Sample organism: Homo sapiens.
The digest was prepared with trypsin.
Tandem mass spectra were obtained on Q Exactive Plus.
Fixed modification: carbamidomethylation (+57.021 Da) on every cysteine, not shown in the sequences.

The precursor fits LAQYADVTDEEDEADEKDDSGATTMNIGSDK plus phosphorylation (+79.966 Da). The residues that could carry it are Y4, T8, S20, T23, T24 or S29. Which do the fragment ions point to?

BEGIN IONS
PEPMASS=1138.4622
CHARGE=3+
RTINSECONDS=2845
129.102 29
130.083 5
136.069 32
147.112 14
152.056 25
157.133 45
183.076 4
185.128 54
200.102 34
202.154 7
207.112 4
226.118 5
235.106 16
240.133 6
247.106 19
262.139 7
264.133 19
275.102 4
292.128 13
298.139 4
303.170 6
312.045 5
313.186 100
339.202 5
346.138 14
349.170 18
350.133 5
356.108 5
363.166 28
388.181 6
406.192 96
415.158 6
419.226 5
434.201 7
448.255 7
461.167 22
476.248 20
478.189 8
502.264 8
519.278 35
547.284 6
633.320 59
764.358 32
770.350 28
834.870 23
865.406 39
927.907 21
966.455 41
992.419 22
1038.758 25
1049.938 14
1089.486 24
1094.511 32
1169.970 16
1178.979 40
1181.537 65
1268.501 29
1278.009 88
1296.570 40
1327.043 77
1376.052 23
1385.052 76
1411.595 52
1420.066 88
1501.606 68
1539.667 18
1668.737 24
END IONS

Putting the modification on T8 matches b4 at 476.248 and b5 at 547.284; putting it on Y4 does not. y12 at 1181.537, y13 at 1296.570 and y14 at 1411.595: consistent with T8, not with S20. When tested against y9 at 966.455, y12 at 1181.537 and y14 at 1411.595, the placement at T8 holds and the placement at T23 does not. The modified site is T8, giving LAQYADVT(ph)DEEDEADEKDDSGATTMNIGSDK.

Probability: 99%
Fragment ions: y1-H2O = 129.102, y1 = 147.112, a2 = 157.133, b2 = 185.128, internal AQ = 200.102, internal YA-CO = 207.112, internal YA = 235.106, y2 = 262.139, internal QY-CO = 264.133, internal QY = 292.128, b3 = 313.186, y3 = 349.170, internal YAD = 350.133, internal AQY = 363.166, y4-H2O = 388.181, y4 = 406.192, internal AQYA = 434.201, a4 = 448.255, b4 = 476.248, internal QYAD = 478.189, y5 = 519.278, b5 = 547.284, y6 = 633.320, y7 = 764.358, y15++ = 770.350, y16++ = 834.870, y8 = 865.406, y18++ = 927.907, y9 = 966.455, y19++ = 992.419, y20++ = 1049.938, y11 = 1094.511, y22-H2O++ = 1169.970, y22++ = 1178.979, y12 = 1181.537, y24-H3PO4++ = 1278.009, y13 = 1296.570, y26-H3PO4++ = 1385.052, y14 = 1411.595, y16 = 1668.737